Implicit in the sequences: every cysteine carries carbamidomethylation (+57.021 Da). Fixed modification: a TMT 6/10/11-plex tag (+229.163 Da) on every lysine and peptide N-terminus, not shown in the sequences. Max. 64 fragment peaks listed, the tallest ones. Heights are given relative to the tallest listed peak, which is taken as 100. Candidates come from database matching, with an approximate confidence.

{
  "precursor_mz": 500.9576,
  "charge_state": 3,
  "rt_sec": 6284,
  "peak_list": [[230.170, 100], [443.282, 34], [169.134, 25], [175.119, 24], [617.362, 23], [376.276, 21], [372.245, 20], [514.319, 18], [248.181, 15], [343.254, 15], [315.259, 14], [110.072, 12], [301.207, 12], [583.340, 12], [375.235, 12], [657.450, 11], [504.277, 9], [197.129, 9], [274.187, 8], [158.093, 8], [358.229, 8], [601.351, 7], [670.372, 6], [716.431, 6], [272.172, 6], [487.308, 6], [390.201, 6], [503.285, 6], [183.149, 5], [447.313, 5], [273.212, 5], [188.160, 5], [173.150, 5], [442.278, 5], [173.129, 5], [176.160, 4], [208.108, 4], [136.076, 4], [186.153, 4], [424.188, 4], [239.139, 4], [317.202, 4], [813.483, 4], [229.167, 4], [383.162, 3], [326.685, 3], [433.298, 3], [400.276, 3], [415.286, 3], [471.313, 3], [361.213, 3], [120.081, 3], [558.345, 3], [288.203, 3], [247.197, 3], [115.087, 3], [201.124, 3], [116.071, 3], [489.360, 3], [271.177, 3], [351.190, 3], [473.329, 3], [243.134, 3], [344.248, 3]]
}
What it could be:
1. AAAASSPVIESLR, 99%
Calculated monoisotopic mass: 1499.8510 Da | Precursor mass error: -0.1 ppm | Cleavages seen: 12 of 12 | Precursor neutral mass: 1499.851 Da | Residues the ladder does not order: none
Annotation: 175.119 y1, 288.203 y2, 375.235 y3, 504.277 y4, 617.362 y5, 716.431 y6, 813.483 y7, 301.207 b1, 372.245 b2, 443.282 b3, 514.319 b4, 601.351 b5, 158.093 y1-NH3, 271.177 y2-NH3, 583.340 b5-H2O, 670.372 b6-H2O, 273.212 a1, 344.248 a2, 415.286 a3, 230.170 tag ion

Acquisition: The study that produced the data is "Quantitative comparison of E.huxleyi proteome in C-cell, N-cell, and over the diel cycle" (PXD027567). Source organism: Emiliania huxleyi. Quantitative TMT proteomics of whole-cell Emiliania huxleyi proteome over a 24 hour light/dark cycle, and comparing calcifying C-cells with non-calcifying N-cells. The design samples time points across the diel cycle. enzyme=trypsin. The instrument was Q Exactive HF, and the fragmentation method was HCD.